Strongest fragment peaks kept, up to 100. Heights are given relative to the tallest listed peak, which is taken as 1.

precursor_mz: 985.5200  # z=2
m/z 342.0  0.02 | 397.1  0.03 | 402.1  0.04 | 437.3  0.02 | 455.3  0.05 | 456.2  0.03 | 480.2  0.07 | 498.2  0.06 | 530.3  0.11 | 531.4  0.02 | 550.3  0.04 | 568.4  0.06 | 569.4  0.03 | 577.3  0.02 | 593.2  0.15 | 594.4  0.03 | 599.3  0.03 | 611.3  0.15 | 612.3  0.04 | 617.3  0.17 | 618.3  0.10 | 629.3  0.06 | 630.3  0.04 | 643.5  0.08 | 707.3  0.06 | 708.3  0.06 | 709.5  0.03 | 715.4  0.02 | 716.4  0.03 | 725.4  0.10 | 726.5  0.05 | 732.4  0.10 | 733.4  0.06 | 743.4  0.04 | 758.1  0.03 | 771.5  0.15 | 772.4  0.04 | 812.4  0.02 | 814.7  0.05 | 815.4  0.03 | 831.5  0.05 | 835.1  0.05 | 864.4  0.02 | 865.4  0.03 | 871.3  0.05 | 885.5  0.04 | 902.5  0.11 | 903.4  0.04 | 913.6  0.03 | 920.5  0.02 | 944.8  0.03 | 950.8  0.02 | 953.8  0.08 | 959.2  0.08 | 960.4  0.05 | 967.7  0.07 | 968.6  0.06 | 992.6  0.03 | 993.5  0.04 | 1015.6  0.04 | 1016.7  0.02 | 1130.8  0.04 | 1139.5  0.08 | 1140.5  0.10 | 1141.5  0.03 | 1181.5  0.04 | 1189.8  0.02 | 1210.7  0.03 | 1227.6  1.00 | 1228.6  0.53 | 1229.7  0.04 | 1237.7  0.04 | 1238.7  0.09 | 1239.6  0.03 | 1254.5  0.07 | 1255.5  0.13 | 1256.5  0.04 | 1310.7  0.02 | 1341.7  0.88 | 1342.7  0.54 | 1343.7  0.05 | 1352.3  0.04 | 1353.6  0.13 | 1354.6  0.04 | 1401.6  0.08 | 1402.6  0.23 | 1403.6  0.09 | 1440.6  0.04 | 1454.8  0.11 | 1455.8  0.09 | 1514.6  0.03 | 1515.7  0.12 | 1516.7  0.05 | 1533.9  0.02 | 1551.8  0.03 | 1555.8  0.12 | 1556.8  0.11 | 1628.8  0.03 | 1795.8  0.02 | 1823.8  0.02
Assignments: 402.1 [y3]; 530.3 [y4]; 643.5 [y5]; 771.5 [y6]; 902.5 [y7]; 1015.6 [y8]; 1227.6 [y10]; 1341.7 [y11]; 1454.8 [y12]; 1555.8 [y13]; 835.1 [y14 2+]; 629.3 [b6]; 743.4 [b7]; 1210.7 [y10-NH3]; 498.2 [b5-H2O]; 611.3 [b6-H2O]; 725.4 [b7-H2O]; 1181.5 [b11-H2O]; 1310.7 [b12-NH3]; 1551.8 [b14-NH3]; 715.4 [a7]; 531.4 [y4 iso1]; 772.4 [y6 iso1]; 903.4 [y7 iso1]; 1016.7 [y8 iso1]; 1228.6 [y10 iso1]; 1342.7 [y11 iso1]; 1455.8 [y12 iso1]; 1556.8 [y13 iso1]
Plausible peptides:
1) AETITINPDLMQLQLNR	high
Mods: none | Mass error: -2.4 ppm | Share of listed intensity explained: 55% | Bond coverage: 11 of 16 | Neutral mass: 1969.025 Da | Stretches of unproven order: A1-T3, P8-D9, L15-R17

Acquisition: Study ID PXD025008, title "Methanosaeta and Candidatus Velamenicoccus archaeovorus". Sample conditions: run type: fraction series; organism: Methanosaeta and Candidatus Velamenicoccus archaeovorus (enrichment culture); material: cells; medium: methanogenic medium with limonene as carbon source; extract: 10 000 S pellet (10kS cells); fraction: gel slice 02. The sample was digested using trypsin. MS instrument: LTQ Orbitrap Velos | fragmentation: CID. Expect fragment mass errors of up to 0.5 m/z.